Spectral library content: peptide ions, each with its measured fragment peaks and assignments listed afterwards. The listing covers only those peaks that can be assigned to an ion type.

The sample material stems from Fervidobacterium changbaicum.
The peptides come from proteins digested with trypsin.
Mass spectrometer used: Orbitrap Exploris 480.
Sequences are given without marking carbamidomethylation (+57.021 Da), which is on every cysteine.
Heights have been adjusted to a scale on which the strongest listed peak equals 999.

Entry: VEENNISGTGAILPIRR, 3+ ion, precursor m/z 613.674
175.12 754 y1+
201.12 682 a2+
229.12 436 b2+
527.33 354 y10++
570.84 999 y11++
627.39 338 y12++
684.41 305 y13++
741.43 439 y14++
786.35 188 b7+
796.95 131 y15-H2O++
797.44 301 y15-NH3++
805.95 975 y15++
861.46 158 y16-H2O++
870.47 349 y16++
Confidence: firm